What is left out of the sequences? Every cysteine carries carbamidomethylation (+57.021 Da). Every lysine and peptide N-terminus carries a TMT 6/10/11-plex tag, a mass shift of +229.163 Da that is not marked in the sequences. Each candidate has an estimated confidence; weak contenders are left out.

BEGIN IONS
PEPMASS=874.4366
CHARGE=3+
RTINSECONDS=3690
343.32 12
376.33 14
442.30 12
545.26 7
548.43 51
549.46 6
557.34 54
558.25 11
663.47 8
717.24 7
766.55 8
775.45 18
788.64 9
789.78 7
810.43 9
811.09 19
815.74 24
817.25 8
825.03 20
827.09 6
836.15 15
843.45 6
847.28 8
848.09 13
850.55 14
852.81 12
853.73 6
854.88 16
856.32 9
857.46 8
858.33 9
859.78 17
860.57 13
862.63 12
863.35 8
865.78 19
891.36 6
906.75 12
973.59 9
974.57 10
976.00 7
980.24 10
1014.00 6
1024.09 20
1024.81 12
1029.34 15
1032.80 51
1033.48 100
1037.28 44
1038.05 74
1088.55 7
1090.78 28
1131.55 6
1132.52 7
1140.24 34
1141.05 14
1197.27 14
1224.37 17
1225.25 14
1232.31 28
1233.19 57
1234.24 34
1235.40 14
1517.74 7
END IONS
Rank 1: unidentified
Neutral mass: 2620.288 Da

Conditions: The study's record names Homo sapiens and Mus musculus. Experimental condition: material: sorted blood reticulocytes; method: TMT multiplexed, SPS-MS3 with FAIMS; fraction: BPRP fraction 07. Digestion protease: trypsin. Dissociation method: CID. Fragment masses are of low resolution, good to about 0.5 m/z.